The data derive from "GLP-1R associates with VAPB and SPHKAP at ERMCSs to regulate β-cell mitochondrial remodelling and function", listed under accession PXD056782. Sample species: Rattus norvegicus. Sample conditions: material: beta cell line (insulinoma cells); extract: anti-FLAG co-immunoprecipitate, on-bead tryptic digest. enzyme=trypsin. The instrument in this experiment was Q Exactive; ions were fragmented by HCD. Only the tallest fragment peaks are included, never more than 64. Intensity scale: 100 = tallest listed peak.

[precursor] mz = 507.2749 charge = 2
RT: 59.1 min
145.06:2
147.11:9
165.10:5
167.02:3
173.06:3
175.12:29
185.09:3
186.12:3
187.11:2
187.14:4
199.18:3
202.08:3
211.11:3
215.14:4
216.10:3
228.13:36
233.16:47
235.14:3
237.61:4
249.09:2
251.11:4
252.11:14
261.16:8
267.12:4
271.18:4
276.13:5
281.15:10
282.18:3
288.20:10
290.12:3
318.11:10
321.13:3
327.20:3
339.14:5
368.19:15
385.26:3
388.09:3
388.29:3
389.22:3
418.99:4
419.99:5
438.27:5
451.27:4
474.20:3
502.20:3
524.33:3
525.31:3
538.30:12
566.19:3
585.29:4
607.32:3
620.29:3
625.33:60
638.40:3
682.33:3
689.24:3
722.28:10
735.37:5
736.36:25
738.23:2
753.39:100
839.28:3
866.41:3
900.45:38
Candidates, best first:
1. IFQSSYIR, almost certain
Precursor mass error: +1.1 ppm
Explained intensity: 62%
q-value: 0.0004
Protein: von Willebrand factor A domain containing 5B2 (Vwa5b2, D4A7U5)
Taxon: Rattus norvegicus
Precursor neutral mass: 1012.535 Da
Order not shown by the fragments: none
Labelled peaks: 175.12 (y1); 216.10 (internal QS); 233.16 (a2); 261.16 (b2); 271.18 (y2-NH3); 276.13 (internal FQ); 288.20 (y2); 368.19 (y6-H2O 2+); 389.22 (b3); 451.27 (y3); 538.30 (y4); 607.32 (y5-H2O); 625.33 (y5); 735.37 (y6-H2O); 736.36 (y6-NH3); 753.39 (y6); 900.45 (y7)